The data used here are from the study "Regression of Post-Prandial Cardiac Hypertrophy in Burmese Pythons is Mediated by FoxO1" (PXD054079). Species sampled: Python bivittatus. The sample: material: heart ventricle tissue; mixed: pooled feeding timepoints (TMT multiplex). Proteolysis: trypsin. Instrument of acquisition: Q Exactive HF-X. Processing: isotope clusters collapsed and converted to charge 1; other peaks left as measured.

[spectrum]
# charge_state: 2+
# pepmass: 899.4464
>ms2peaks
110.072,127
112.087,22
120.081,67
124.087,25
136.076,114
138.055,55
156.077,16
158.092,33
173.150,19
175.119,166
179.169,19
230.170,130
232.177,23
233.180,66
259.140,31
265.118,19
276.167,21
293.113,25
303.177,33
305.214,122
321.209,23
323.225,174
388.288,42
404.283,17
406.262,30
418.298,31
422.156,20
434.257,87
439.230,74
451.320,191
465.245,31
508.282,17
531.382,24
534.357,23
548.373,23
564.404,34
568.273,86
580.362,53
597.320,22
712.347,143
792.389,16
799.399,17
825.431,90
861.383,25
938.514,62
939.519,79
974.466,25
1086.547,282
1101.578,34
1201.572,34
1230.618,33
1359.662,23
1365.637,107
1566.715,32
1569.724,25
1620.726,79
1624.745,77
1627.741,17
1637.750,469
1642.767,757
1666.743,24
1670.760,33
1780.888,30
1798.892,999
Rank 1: [TMTpro]-EYDLLYEEYTR 0.99
Modified residues: a TMTpro tag on the N-terminus | Calculated monoisotopic mass: 1796.8793 Da | Precursor mass error: -0.6 ppm | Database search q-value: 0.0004 | From protein: Phosphatidylinositol 3-kinase regulatory subunit beta (PIK3R2, A0A9F2KUN0) | Residues: 463-473 | Precursor neutral mass: 1796.878 Da | Order not shown by the fragments: none
Matched peaks: imm R-NH3 at 112.087 | imm Y at 136.076 | y1-NH3+ at 158.092 | y1+ at 175.119 | y2-NH3+ at 259.140 | y2+ at 276.167 | tag ion at 305.214 | a1+ at 406.262 | internal YEE at 422.156 | b1+ at 434.257 | y3+ at 439.230 | y4+ at 568.273 | b2+ at 597.320 | b3+ at 712.347 | b4+ at 825.431 | b5+ at 938.514 | y8+ at 1086.547 | b6+ at 1101.578 | y9+ at 1201.572 | b7+ at 1230.618 | b8+ at 1359.662